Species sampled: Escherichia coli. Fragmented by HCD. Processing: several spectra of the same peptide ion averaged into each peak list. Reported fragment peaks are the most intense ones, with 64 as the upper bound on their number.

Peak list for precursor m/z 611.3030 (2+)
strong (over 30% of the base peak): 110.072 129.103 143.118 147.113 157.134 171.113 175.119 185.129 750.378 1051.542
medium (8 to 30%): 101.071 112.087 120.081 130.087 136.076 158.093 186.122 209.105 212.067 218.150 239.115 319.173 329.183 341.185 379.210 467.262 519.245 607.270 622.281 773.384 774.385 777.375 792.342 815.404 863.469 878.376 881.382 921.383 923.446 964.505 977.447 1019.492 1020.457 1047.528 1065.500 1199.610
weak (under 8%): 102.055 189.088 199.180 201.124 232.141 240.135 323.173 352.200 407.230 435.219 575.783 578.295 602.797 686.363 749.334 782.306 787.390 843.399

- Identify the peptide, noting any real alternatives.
  AIVEAAHEFGR + a sodium ion in place of a proton (+21.982 Da) (site open)
Chance of being right: 99%
Runners-up: n/a

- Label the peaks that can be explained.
  a2 = 157.13, y1 = 175.12, b2 = 185.13, imm H = 110.07, y9-NH3 = 1020.46, y3 = 379.21, imm F = 120.08, y8-NH3 = 921.38, a8 = 815.40, y1-NH3 = 158.09, imm R-NH3 = 112.09, y9++ = 519.25, y10++ = 575.78, y7 = 787.39, a4 = 407.23, imm E = 102.06, b4 = 435.22, precursor-NH3++ = 602.80, y2 = 232.14, b8 = 843.40

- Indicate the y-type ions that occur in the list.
  y1, y2, y3, y7, y9 and y10.

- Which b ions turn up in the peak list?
  b2, b4 and b8.